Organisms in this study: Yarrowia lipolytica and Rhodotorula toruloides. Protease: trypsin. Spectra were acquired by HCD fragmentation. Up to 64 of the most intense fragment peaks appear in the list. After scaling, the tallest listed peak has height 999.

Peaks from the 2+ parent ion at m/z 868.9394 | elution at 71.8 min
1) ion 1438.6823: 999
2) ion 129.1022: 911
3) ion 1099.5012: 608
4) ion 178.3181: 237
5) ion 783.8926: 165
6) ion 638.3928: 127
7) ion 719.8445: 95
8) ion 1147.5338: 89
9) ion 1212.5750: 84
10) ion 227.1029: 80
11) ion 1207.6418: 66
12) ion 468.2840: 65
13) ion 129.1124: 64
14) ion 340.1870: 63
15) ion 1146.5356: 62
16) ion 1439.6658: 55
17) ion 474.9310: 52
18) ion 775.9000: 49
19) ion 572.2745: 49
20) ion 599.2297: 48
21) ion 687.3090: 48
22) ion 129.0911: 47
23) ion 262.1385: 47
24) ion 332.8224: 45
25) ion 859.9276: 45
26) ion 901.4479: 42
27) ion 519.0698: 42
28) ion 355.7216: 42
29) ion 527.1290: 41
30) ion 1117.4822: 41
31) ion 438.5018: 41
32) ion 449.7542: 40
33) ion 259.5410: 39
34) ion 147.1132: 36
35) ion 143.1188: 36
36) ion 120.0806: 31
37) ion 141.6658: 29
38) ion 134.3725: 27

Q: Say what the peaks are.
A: 147.1132 y1, 262.1385 y2, 572.2745 y4, 687.3090 y5, 1099.5012 y9, 1212.5750 y10, 1438.6823 y12, 719.8445 y12++, 783.8926 y13++, 638.3928 b6, 468.2840 b9++, 129.1022 y1-H2O, 143.1188 a2, 227.1029 internal-PE, 340.1870 internal-PEI, 120.0806 imm F

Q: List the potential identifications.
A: {"GLKPEIPSLDN(+0.98)FYDK": "98%"}

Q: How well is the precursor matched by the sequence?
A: The error is -1.5 ppm relative to the theoretical m/z of 868.9407.

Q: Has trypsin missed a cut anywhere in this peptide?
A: The peptide contains none.

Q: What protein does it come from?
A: Elongation factor 2 (AAT19DRAFT_14093, A0A2T0AAN7, Rhodotorula toruloides), residues 871 to 885 (not unique: other genes encoding it, 4).